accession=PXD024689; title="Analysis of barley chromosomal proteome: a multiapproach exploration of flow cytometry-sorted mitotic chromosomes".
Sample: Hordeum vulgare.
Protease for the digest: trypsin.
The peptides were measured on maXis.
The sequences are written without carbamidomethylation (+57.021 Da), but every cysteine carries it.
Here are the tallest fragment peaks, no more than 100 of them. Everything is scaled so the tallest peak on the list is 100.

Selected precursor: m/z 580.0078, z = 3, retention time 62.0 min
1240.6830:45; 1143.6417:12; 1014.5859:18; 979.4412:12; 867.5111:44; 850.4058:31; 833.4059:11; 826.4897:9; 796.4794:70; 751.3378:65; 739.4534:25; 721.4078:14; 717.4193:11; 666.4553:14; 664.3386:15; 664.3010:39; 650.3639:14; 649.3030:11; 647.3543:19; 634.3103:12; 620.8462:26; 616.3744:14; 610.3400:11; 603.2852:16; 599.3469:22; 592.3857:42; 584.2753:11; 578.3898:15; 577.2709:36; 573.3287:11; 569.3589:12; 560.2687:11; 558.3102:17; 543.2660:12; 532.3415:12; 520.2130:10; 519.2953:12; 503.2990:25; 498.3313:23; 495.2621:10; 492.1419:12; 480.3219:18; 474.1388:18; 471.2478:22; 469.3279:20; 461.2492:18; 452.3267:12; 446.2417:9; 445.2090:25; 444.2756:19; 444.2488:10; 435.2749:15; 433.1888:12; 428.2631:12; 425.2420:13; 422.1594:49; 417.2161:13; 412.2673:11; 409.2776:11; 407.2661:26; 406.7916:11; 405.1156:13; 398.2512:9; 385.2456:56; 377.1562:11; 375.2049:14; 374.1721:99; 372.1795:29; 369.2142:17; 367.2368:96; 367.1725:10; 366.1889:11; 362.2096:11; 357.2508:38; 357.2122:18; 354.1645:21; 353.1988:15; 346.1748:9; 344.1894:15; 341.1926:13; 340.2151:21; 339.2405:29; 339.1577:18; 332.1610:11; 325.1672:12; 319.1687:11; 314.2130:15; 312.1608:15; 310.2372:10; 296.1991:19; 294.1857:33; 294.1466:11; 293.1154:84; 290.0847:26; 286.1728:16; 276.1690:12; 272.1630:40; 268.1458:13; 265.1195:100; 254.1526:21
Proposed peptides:
1. LLSAIPEFAGFGKLFK - 0.99
PTMs: none; Elemental formula: C86H132N18O20; Theoretical neutral mass: 1736.9865 Da; Precursor neutral mass: 1737.002 Da; Order not shown by the fragments: L1-S3, G12-K13, F15-K16
Peak labels:
374.1721 → internal PEF
367.2368 → b4-H2O
796.4794 → y7
385.2456 → b4
1240.6830 → y11
867.5111 → y8
592.3857 → y5
272.1630 → internal LSA
357.2508 → a4
294.1857 → y2
407.2661 → y3
620.8462 → y11 2+
445.2090 → internal PEFA
739.4534 → y6
498.3313 → b5
254.1526 → internal LSA-H2O
296.1991 → b3-H2O
480.3219 → b5-H2O
1014.5859 → y9
369.2142 → internal SAIP
314.2130 → b3
1143.6417 → y10
649.3030 → internal PEFAGF